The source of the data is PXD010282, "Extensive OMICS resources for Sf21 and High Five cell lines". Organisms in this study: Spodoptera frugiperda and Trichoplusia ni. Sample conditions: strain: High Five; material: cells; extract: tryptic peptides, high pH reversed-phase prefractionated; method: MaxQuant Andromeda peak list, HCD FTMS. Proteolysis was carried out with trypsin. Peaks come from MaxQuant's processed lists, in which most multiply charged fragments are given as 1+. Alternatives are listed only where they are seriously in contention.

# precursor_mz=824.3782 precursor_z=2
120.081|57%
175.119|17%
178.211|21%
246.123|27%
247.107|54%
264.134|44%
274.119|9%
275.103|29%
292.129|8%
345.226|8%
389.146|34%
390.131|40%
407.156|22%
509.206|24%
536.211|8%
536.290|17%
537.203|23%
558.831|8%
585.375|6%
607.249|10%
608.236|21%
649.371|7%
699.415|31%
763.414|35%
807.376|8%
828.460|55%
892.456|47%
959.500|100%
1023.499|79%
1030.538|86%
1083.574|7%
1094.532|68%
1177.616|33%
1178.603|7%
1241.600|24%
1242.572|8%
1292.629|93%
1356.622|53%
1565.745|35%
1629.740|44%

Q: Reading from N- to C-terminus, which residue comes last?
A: R, arginine.

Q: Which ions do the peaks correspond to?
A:
* 120.08 = F immonium
* 175.12 = y1
* 264.13 = a2
* 274.12 = b2-H2O
* 275.10 = b2-NH3
* 292.13 = b2
* 389.15 = b3-H2O
* 390.13 = b3-NH3
* 407.16 = b3
* 536.21 = b4-H2O
* 536.29 = y4
* 537.20 = b4-NH3
* 585.38 = y5-CH4SO
* 607.25 = b5-H2O
* 608.24 = b5-NH3
* 649.37 = y5
* 699.42 = y6-CH4SO
* 763.41 = y6
* 828.46 = y7-CH4SO
* 892.46 = y7
* 959.50 = y8-CH4SO
* 1023.50 = y8
* 1030.54 = y9-CH4SO
* 1094.53 = y9
* 1241.60 = y10
* 1292.63 = y11-CH4SO
* 1356.62 = y11

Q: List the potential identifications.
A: QYDFAMENLTM(ox)IR (confidence 0.99)